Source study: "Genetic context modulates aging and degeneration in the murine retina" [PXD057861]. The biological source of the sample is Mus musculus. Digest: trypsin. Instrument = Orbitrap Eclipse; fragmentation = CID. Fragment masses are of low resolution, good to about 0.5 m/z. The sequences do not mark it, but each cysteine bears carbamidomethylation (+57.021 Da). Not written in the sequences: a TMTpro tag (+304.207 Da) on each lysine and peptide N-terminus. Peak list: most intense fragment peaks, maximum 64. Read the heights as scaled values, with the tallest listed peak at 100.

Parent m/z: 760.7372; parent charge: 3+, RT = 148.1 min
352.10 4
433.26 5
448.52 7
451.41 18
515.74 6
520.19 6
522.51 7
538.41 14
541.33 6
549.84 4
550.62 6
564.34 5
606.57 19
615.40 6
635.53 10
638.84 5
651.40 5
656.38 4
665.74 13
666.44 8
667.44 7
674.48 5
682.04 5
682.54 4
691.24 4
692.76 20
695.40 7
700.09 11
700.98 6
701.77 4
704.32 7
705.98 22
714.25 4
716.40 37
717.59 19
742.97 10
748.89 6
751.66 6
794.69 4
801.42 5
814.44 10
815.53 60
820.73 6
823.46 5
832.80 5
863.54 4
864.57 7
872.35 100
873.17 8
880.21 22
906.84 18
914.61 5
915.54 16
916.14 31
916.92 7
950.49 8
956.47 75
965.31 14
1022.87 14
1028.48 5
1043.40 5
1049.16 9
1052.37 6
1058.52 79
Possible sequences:
1. GASPVPESSLTADLLSVDAF: probable, 90%
Elemental formula: C95[13C]7H163N21[15N]2O35
Monoisotopic mass: 2279.1857 Da
Mass error: +1.8 ppm
Bonds covered: 8 of 19
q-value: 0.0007
Measured neutral mass: 2279.190 Da
Peptide ends: one end was not made by the enzyme
Marked peaks: 872.35 = b15(2+), 1058.52 = b19(2+), 956.47 = b17-H2O(2+), 815.53 = b14(2+), 716.40 = b5, 717.59 = b5 13C, 606.57 = b10-H2O(2+), 906.84 = b16-H2O(2+), 451.41 = y4, 915.54 = b16(2+), 538.41 = y5, 965.31 = b17(2+), 1022.87 = b18(2+), 665.74 = b11(2+), 1049.16 = b19-H2O(2+), 950.49 = y9, 651.40 = y6, 352.10 = y3